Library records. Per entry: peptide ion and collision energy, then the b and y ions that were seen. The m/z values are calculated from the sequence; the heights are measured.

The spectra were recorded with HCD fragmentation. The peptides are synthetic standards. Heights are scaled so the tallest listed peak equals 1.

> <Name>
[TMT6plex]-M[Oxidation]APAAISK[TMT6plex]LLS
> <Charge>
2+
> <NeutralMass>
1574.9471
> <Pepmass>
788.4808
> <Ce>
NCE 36
Mz: 377.2056; intensity: 0.96; ion: b1+ / Mz: 445.2996; intensity: 0.03; ion: y6++ / Mz: 448.2427; intensity: 0.73; ion: b2+ / Mz: 545.2955; intensity: 0.01; ion: b3+ / Mz: 564.8631; intensity: 0.04; ion: y9++ / Mz: 616.3326; intensity: 0.07; ion: b4+ / Mz: 622.8755; intensity: 0.48; ion: b8++ / Mz: 679.4175; intensity: 0.67; ion: b9++ / Mz: 687.3697; intensity: 0.15; ion: b5+ / Mz: 689.4759; intensity: 0.28; ion: y4+ /
Mz: 735.9595; intensity: 0.66; ion: b10++ / Mz: 776.5079; intensity: 0.60; ion: y5+ / Mz: 800.4538; intensity: 0.15; ion: b6+ / Mz: 887.4858; intensity: 0.04; ion: b7+ / Mz: 889.5920; intensity: 0.22; ion: y6+ / Mz: 960.6291; intensity: 0.19; ion: y7+ / Mz: 1031.6663; intensity: 0.10; ion: y8+ / Mz: 1128.7190; intensity: 1.00; ion: y9+ / Mz: 1199.7561; intensity: 0.43; ion: y10+ / Mz: 1357.8278; intensity: 0.28; ion: b9+

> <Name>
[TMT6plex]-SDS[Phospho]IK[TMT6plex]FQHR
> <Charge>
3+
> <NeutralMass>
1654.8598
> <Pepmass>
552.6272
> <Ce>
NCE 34
Mz: 175.1190; intensity: 1.00; ion: y1+ / Mz: 312.1779; intensity: 0.16; ion: y2+ / Mz: 317.2022; intensity: 0.05; ion: b1+ / Mz: 432.2292; intensity: 0.55; ion: b2+ / Mz: 440.2365; intensity: 0.12; ion: y3+ / Mz: 472.7850; intensity: 0.24; ion: y5++ / Mz: 529.3270; intensity: 0.75; ion: y6++ / Mz: 535.2884; intensity: 0.16; ion: b5++ / Mz: 587.3049; intensity: 0.13; ion: y4+ / Mz: 608.8226; intensity: 0.13; ion: b6++ /
Mz: 612.8262; intensity: 0.16; ion: y7++ / Mz: 672.8519; intensity: 0.12; ion: b7++ / Mz: 741.3813; intensity: 0.20; ion: b8++

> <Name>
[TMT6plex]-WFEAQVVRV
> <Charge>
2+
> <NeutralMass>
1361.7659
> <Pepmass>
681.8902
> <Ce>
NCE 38
Mz: 118.0863; intensity: 0.01; ion: y1+ / Mz: 274.1874; intensity: 0.22; ion: y2+ / Mz: 373.2558; intensity: 0.15; ion: y3+ / Mz: 416.2495; intensity: 0.75; ion: b1+ / Mz: 472.3242; intensity: 0.10; ion: y4+ / Mz: 563.3179; intensity: 0.29; ion: b2+ / Mz: 623.3507; intensity: 0.28; ion: b8++ / Mz: 671.4199; intensity: 0.60; ion: y6+ / Mz: 692.3605; intensity: 0.88; ion: b3+ / Mz: 763.3976; intensity: 0.53; ion: b4+ /
Mz: 800.4625; intensity: 0.25; ion: y7+ / Mz: 891.4562; intensity: 1.00; ion: b5+ / Mz: 947.5309; intensity: 0.62; ion: y8+ / Mz: 990.5247; intensity: 0.42; ion: b6+ / Mz: 1089.5930; intensity: 0.17; ion: b7+

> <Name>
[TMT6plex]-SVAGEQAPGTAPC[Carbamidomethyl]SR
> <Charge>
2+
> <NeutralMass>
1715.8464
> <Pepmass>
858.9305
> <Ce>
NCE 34
Mz: 175.1190; intensity: 0.22; ion: y1+ / Mz: 262.1510; intensity: 0.09; ion: y2+ / Mz: 317.2022; intensity: 0.63; ion: b1+ / Mz: 416.2707; intensity: 0.71; ion: b2+ / Mz: 422.1816; intensity: 0.02; ion: y3+ / Mz: 423.2003; intensity: 0.01; ion: y8++ / Mz: 487.3078; intensity: 0.57; ion: b3+ / Mz: 519.2344; intensity: 0.52; ion: y4+ / Mz: 544.3292; intensity: 0.18; ion: b4+ / Mz: 590.2715; intensity: 0.20; ion: y5+ /
Mz: 673.3718; intensity: 0.49; ion: b5+ / Mz: 691.3192; intensity: 0.04; ion: y6+ / Mz: 748.3406; intensity: 0.07; ion: y7+ / Mz: 801.4304; intensity: 0.59; ion: b6+ / Mz: 845.3934; intensity: 1.00; ion: y8+ / Mz: 872.4675; intensity: 0.96; ion: b7+ / Mz: 916.4305; intensity: 0.27; ion: y9+ / Mz: 1026.5417; intensity: 0.04; ion: b9+ / Mz: 1044.4891; intensity: 0.20; ion: y10+ / Mz: 1127.5895; intensity: 0.08; ion: b10+ /
Mz: 1173.5317; intensity: 0.05; ion: y11+ / Mz: 1198.6266; intensity: 0.17; ion: b11+ / Mz: 1230.5531; intensity: 0.20; ion: y12+ / Mz: 1301.5903; intensity: 0.21; ion: y13+ / Mz: 1400.6587; intensity: 0.08; ion: y14+ / Mz: 1542.7419; intensity: 0.01; ion: b14+

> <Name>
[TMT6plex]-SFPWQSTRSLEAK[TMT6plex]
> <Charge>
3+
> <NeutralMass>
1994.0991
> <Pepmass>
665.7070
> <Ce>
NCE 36
Mz: 317.2022; intensity: 0.52; ion: b1+ / Mz: 376.2757; intensity: 0.43; ion: y1+ / Mz: 447.3128; intensity: 0.57; ion: y2+ / Mz: 464.2707; intensity: 0.81; ion: b2+ / Mz: 517.3138; intensity: 0.05; ion: y7++ / Mz: 560.8298; intensity: 0.10; ion: y8++ / Mz: 576.3555; intensity: 0.38; ion: y3+ / Mz: 610.3247; intensity: 0.24; ion: b8++ / Mz: 624.8591; intensity: 0.10; ion: y9++ / Mz: 653.8407; intensity: 0.05; ion: b9++ /
Mz: 689.4395; intensity: 0.24; ion: y4+ / Mz: 710.3828; intensity: 0.05; ion: b10++ / Mz: 717.8987; intensity: 0.10; ion: y10++ / Mz: 747.4027; intensity: 0.33; ion: b4+ / Mz: 766.4252; intensity: 1.00; ion: y11++ / Mz: 774.9041; intensity: 0.29; ion: b11++ / Mz: 776.4716; intensity: 0.48; ion: y5+ / Mz: 810.4226; intensity: 0.14; ion: b12++ / Mz: 839.9594; intensity: 0.38; ion: y12++ / Mz: 875.4613; intensity: 0.33; ion: b5+ /
Mz: 962.4933; intensity: 0.14; ion: b6+

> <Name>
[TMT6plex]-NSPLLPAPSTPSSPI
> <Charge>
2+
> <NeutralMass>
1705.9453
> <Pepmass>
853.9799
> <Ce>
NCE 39
Mz: 229.1547; intensity: 0.86; ion: y2+ / Mz: 316.1867; intensity: 0.13; ion: y3+ / Mz: 344.2131; intensity: 0.12; ion: b1+ / Mz: 431.2452; intensity: 0.31; ion: b2+ / Mz: 500.2715; intensity: 0.13; ion: y5+ / Mz: 528.2979; intensity: 0.04; ion: b3+ / Mz: 601.3192; intensity: 0.02; ion: y6+ / Mz: 641.3820; intensity: 0.77; ion: b4+ / Mz: 754.4661; intensity: 1.00; ion: b5+ / Mz: 785.4039; intensity: 0.03; ion: y8+ /
Mz: 851.5188; intensity: 0.07; ion: b6+ / Mz: 922.5559; intensity: 0.34; ion: b7+ / Mz: 953.4938; intensity: 0.02; ion: y10+ / Mz: 1106.6407; intensity: 0.04; ion: b9+ / Mz: 1207.6884; intensity: 0.04; ion: b10+

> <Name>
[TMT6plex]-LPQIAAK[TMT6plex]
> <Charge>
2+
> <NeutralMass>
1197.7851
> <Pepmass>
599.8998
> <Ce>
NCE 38
Mz: 343.2543; intensity: 0.83; ion: b1+ / Mz: 376.2757; intensity: 0.18; ion: y1+ / Mz: 428.7763; intensity: 0.08; ion: y6++ / Mz: 447.3128; intensity: 0.15; ion: y2+ / Mz: 518.3500; intensity: 0.25; ion: y3+ / Mz: 568.3656; intensity: 0.10; ion: b3+ / Mz: 631.4340; intensity: 0.29; ion: y4+ / Mz: 681.4497; intensity: 0.04; ion: b4+ / Mz: 752.4868; intensity: 0.05; ion: b5+ / Mz: 759.4926; intensity: 0.09; ion: y5+ /
Mz: 856.5453; intensity: 1.00; ion: y6+

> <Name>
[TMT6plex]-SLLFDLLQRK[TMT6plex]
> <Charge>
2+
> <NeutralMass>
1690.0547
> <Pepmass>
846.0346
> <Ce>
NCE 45
Mz: 317.2022; intensity: 1.00; ion: b1+ / Mz: 376.2757; intensity: 0.69; ion: y1+ / Mz: 430.2863; intensity: 0.70; ion: b2+ / Mz: 443.8054; intensity: 0.08; ion: y5++ / Mz: 532.3768; intensity: 0.07; ion: y2+ / Mz: 543.3704; intensity: 0.42; ion: b3+ / Mz: 660.4354; intensity: 0.04; ion: y3+ / Mz: 690.4388; intensity: 0.12; ion: b4+ / Mz: 773.5195; intensity: 0.05; ion: y4+ / Mz: 805.4657; intensity: 0.84; ion: b5+ /
Mz: 886.6036; intensity: 0.49; ion: y5+ / Mz: 918.5498; intensity: 0.24; ion: b6+ / Mz: 1001.6305; intensity: 0.08; ion: y6+ / Mz: 1031.6338; intensity: 0.08; ion: b7+ / Mz: 1148.6989; intensity: 0.08; ion: y7+ / Mz: 1261.7830; intensity: 0.08; ion: y8+

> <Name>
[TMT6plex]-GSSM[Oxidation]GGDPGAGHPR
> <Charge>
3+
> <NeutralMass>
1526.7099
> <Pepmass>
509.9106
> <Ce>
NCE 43
Mz: 175.1190; intensity: 0.19; ion: y1+ / Mz: 272.1717; intensity: 0.45; ion: y2+ / Mz: 287.1917; intensity: 0.09; ion: b1+ / Mz: 346.1854; intensity: 0.40; ion: y7++ / Mz: 374.2237; intensity: 0.22; ion: b2+ / Mz: 409.2306; intensity: 0.11; ion: y3+ / Mz: 461.2557; intensity: 0.56; ion: b3+ / Mz: 466.2521; intensity: 0.28; ion: y4+ / Mz: 537.2892; intensity: 0.40; ion: y5+ / Mz: 594.3107; intensity: 1.00; ion: y6+ /
Mz: 608.2911; intensity: 0.11; ion: b4+ / Mz: 691.3634; intensity: 0.89; ion: y7+ / Mz: 722.3340; intensity: 0.09; ion: b6+ / Mz: 837.3610; intensity: 0.20; ion: b7+

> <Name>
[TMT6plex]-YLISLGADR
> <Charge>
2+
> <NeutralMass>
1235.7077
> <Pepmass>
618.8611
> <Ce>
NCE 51
Mz: 175.1190; intensity: 1.00; ion: y1+ / Mz: 290.1459; intensity: 0.05; ion: y2+ / Mz: 361.1830; intensity: 0.03; ion: y3+ / Mz: 393.2336; intensity: 0.98; ion: b1+ / Mz: 418.2045; intensity: 0.09; ion: y4+ / Mz: 506.3176; intensity: 0.70; ion: b2+ / Mz: 531.2885; intensity: 0.05; ion: y5+ / Mz: 618.3206; intensity: 0.07; ion: y6+ / Mz: 619.4017; intensity: 0.25; ion: b3+ / Mz: 706.4337; intensity: 0.19; ion: b4+ /
Mz: 731.4046; intensity: 0.04; ion: y7+ / Mz: 819.5178; intensity: 0.01; ion: b5+ / Mz: 844.4887; intensity: 0.03; ion: y8+ / Mz: 876.5392; intensity: 0.01; ion: b6+

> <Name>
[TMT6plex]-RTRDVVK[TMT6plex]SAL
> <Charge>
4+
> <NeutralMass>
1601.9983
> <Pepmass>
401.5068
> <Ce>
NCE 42
Mz: 132.1019; intensity: 0.27; ion: y1+ / Mz: 203.1390; intensity: 0.07; ion: y2+ / Mz: 215.1449; intensity: 0.05; ion: b3+++ / Mz: 253.4872; intensity: 1.00; ion: b4+++ / Mz: 286.5100; intensity: 0.11; ion: b5+++ / Mz: 319.5328; intensity: 0.06; ion: b6+++ / Mz: 322.2137; intensity: 0.22; ion: b3++ / Mz: 379.7272; intensity: 0.16; ion: b4++ / Mz: 406.5854; intensity: 0.02; ion: y9+++ / Mz: 423.2865; intensity: 0.05; ion: y6++ /
Mz: 438.6188; intensity: 0.07; ion: b7+++ / Mz: 467.6295; intensity: 0.06; ion: b8+++ / Mz: 478.7956; intensity: 0.09; ion: b6++ / Mz: 609.3744; intensity: 0.03; ion: y9++ / Mz: 643.4201; intensity: 0.04; ion: b3+ / Mz: 647.4290; intensity: 0.04; ion: y4+ / Mz: 956.5839; intensity: 0.03; ion: b6+

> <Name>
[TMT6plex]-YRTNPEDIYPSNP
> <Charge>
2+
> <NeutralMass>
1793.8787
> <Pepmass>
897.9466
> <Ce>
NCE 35
Mz: 116.0706; intensity: 0.08; ion: y1+ / Mz: 230.1135; intensity: 0.08; ion: y2+ / Mz: 317.1456; intensity: 0.04; ion: y3+ / Mz: 393.2336; intensity: 0.01; ion: b1+ / Mz: 414.1983; intensity: 0.18; ion: y4+ / Mz: 495.7639; intensity: 0.04; ion: b6++ / Mz: 549.3347; intensity: 0.02; ion: b2+ / Mz: 553.2774; intensity: 1.00; ion: b7++ / Mz: 577.2617; intensity: 0.04; ion: y5+ / Mz: 609.8195; intensity: 0.32; ion: b8++ /
Mz: 691.3511; intensity: 0.38; ion: b9++ / Mz: 739.8775; intensity: 0.05; ion: b10++ / Mz: 764.4252; intensity: 0.05; ion: b4+ / Mz: 783.3935; intensity: 0.08; ion: b11++ / Mz: 840.4150; intensity: 0.11; ion: b12++ / Mz: 990.5206; intensity: 0.04; ion: b6+ / Mz: 1105.5476; intensity: 0.44; ion: b7+ / Mz: 1218.6316; intensity: 0.14; ion: b8+ / Mz: 1381.6949; intensity: 0.21; ion: b9+ / Mz: 1565.7798; intensity: 0.01; ion: b11+ /
Mz: 1679.8226; intensity: 0.01; ion: b12+

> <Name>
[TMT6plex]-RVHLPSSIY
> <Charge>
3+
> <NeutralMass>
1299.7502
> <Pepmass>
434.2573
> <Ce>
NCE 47
Mz: 182.0812; intensity: 0.72; ion: y1+ / Mz: 193.6393; intensity: 0.09; ion: b1++ / Mz: 243.1735; intensity: 0.02; ion: b2++ / Mz: 311.7030; intensity: 1.00; ion: b3++ / Mz: 368.2450; intensity: 0.33; ion: b4++ / Mz: 386.2713; intensity: 0.40; ion: b1+ / Mz: 416.7714; intensity: 0.27; ion: b5++ / Mz: 460.2874; intensity: 0.11; ion: b6++ / Mz: 485.3397; intensity: 0.26; ion: b2+ / Mz: 622.3986; intensity: 0.74; ion: b3+ /
Mz: 735.4827; intensity: 0.25; ion: b4+